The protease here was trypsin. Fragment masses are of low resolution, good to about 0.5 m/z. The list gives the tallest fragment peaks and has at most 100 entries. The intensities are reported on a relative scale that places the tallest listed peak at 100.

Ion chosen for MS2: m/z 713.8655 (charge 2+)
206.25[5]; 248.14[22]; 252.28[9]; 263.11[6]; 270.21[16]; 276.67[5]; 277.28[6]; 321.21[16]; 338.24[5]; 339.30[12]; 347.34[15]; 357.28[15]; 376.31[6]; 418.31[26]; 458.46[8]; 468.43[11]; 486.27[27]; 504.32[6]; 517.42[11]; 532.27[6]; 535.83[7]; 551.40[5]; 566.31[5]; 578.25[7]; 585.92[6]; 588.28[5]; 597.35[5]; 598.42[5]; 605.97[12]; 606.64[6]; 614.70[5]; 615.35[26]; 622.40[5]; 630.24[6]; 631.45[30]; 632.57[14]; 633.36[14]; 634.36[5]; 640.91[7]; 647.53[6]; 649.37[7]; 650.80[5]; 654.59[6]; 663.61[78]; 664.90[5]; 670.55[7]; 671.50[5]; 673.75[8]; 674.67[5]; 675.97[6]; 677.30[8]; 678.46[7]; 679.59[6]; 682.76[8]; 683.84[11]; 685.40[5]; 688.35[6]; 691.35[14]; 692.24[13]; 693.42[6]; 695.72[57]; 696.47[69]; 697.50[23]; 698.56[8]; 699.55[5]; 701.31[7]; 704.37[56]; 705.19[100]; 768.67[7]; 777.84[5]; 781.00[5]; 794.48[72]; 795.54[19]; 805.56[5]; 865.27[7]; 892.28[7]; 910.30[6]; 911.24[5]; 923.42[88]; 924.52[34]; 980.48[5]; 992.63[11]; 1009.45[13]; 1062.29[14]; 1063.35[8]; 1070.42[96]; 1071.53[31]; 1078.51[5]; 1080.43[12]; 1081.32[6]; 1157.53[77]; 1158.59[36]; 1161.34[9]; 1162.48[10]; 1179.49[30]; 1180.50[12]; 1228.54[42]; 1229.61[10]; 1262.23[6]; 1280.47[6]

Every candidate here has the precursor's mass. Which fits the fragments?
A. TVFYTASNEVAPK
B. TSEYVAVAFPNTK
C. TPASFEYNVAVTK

TPASFEYNVAVTK, choice C. The number of matched b and y ions is 3 for A, 8 for B and 22 for C.

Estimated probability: 99%
Identified fragments:
y2	248.14
b3-18	252.28
b3	270.21
b4-18	339.30
y3	347.34
b4	357.28
y4	418.31
b5-18	486.27
b5	504.32
y5	517.42
y11-18(2+)	605.97
y6	631.45
y6 M+1	632.57
b6	633.36
b6 M+1	634.36
y12(2+)	663.61
prec-18(2+)	705.19
y7	794.48
y7 M+1	795.54
b8-18	892.28
b8	910.30
y8	923.42
y8 M+1	924.52
b9	1009.45
y9	1070.42
y9 M+1	1071.53
b10	1080.43
b10 M+1	1081.32
y10	1157.53
y10 M+1	1158.59
b11-17	1162.48
b11	1179.49
b11 M+1	1180.50
y11	1228.54
y11 M+1	1229.61